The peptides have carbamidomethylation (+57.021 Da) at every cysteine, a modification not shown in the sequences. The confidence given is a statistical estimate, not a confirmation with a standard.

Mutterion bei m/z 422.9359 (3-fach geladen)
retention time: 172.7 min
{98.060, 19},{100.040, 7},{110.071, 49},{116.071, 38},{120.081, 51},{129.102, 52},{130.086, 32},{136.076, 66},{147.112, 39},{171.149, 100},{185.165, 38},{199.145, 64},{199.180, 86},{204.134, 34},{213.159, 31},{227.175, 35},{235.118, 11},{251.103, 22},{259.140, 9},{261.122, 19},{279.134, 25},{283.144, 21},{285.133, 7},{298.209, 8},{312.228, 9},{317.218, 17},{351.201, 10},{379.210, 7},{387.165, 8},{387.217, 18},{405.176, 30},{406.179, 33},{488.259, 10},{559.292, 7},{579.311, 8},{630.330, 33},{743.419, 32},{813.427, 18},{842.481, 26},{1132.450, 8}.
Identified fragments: 147.112 (y1) | 204.134 (y2) | 351.201 (y3) | 488.259 (y4) | 559.292 (y5) | 630.330 (y6) | 743.419 (y7) | 842.481 (y8) | 227.175 (b2) | 129.102 (y1-H2O) | 130.086 (y1-NH3) | 199.180 (a2) | 298.209 (internal VVV) | 312.228 (internal LVV) | 110.071 (imm H) | 120.081 (imm F)
Plausible peptides:
  ILVVVLAAHFGK (prob. 0.99)
Modifications: none
Calculated monoisotopic mass: 1265.7860 Da
Intensity explained: 45%
Bonds covered: 9 of 11
Stretches of unproven order: none

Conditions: Origin (species): Taeniopygia guttata. Gonads dounced in RIPA buffer, 150 µg protein run on NuPAGE gel, 4 molecular-weight fractions per sample, in-gel trypsin digestion, StageTip desalting; EASY-nLC 1200 C18 215-min gradient, Q Exactive HF Top20 DDA, MaxQuant LFQ. The sample: run type: fraction series; extract: RIPA buffer protein extract, SDS-PAGE in-gel tryptic digest. Proteolytic enzyme: trypsin. Ion dissociation was performed by HCD.